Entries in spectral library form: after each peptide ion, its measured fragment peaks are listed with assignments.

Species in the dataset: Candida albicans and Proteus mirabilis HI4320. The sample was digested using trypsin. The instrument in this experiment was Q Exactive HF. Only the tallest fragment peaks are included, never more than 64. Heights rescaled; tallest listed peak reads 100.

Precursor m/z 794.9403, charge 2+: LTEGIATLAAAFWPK
1116.023/19
1075.586/28 (y10)
1004.538/20 (y9)
856.458/19
779.353/30
730.616/21
717.400/21
648.340/19 (y5)
444.291/22
430.245/47 (y3)
401.204/32 (b4)
373.208/20 (a4)
302.823/100
288.117/37 (int TEG)
268.164/30
262.151/27
244.165/72 (y2)
215.138/40 (b2)
203.102/22
197.128/67 (b2-H2O)
187.144/45 (a2)
187.072/19 (int EG)
183.149/24
159.091/40 (immonium W)
147.112/21 (y1)
142.123/26
129.102/26 (y1-H2O)
127.556/17
120.081/35 (immonium F)
Probability correct: 99%

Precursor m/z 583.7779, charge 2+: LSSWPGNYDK
940.497/51
839.450/32
702.390/100
693.320/90 (y6)
596.266/12 (y5)
589.306/64
572.278/13
571.290/10 (b5)
565.226/10
547.214/27 (int PGNYD)
535.301/12
503.283/9
480.255/9
465.280/11
461.250/25
432.186/13 (int PGNY)
425.203/16 (y3)
420.227/11
404.193/17
390.198/10
383.203/20
366.177/13
352.202/45
351.204/22
333.190/10
307.143/14
270.143/13 (b3-H2O)
269.125/33 (int PGN)
262.140/17 (y2)
251.149/36
246.124/16
243.134/11
242.150/15
239.114/57
229.118/24
227.175/26
223.155/67
221.101/9
216.419/9
215.139/19
211.119/12
211.086/9
204.134/44
201.123/40 (b2)
199.181/69
195.088/21
187.087/13
185.129/11
183.112/21 (b2-H2O)
178.134/25
175.120/28
173.128/24 (a2)
167.093/11
166.061/11
159.092/71 (immonium W)
158.092/14
157.134/11
147.113/45 (y1)
136.076/24 (immonium Y)
132.081/17
130.087/31 (y1-NH3)
130.065/20
129.103/57 (y1-H2O)
120.081/59
Probability correct: 99%

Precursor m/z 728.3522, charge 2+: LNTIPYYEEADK
1085.569/6
1014.441/57 (y8)
956.534/11
917.390/7 (y7)
868.337/11
754.326/21 (y6)
753.308/7 (int PYYEEA)
711.387/80
710.399/64
709.402/9
693.374/12
692.391/8
682.271/16 (int PYYEE)
654.278/6
605.305/6
591.263/14 (y5)
573.249/6 (y5-H2O)
553.227/20 (int PYYE)
536.289/10
525.235/6
462.219/19 (y4)
444.212/11 (y4-H2O)
424.249/6
424.189/27 (int PYY)
422.153/12 (int YEE)
397.248/6
396.260/12
379.233/7
372.190/6
333.176/11 (y3)
329.182/66 (b3)
312.166/6
311.171/100 (b3-H2O)
301.186/7 (a3)
294.180/7
294.145/16
293.113/14 (int YE)
285.155/11
283.176/19
273.119/6
267.109/7
261.123/40 (int PY)
260.196/6
240.134/8
233.128/30 (int PY-CO)
228.134/82 (b2)
228.110/6
216.675/7
216.098/14 (int NT)
213.086/7
211.107/21 (b2-NH3)
208.108/11
200.139/10 (a2)
198.087/27 (int NT-H2O)
197.129/8
187.144/12
183.113/15
175.119/58
169.133/10
147.113/11 (y1)
136.076/24 (immonium Y)
130.086/13 (y1-NH3)
129.103/24 (y1-H2O)
120.081/7
Probability correct: 99%

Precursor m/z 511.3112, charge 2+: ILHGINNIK
808.398/11
795.448/17 (y7)
774.402/28
762.419/9 (b7)
694.351/8
675.328/19
658.390/29 (y6)
649.343/12
642.379/10
598.371/8
561.288/7
549.249/7
536.258/34
488.286/9 (y4)
476.248/7
432.249/8
430.158/7
422.215/15
399.199/11
398.227/11 (y7^2)
397.209/10
364.234/9 (b3)
346.223/7 (b3-H2O)
334.949/8
326.143/7
308.172/14
308.135/7
303.204/16
260.196/7 (y2)
254.150/9
251.151/16
249.124/15
249.098/8
246.180/7
244.093/9
229.093/10
223.155/13
221.128/100
218.044/12
214.119/9
199.180/18 (a2)
197.128/10
195.088/17
186.124/26
178.049/9
176.107/10
176.035/13
175.119/22
169.134/9
169.097/10
166.062/7
158.095/8
153.041/11
152.057/62
150.055/16
147.113/49 (y1)
141.102/11
141.066/8
136.076/10
136.062/35
130.086/44 (y1-NH3)
129.102/50 (y1-H2O)
127.087/8
120.081/51
Probability correct: 99%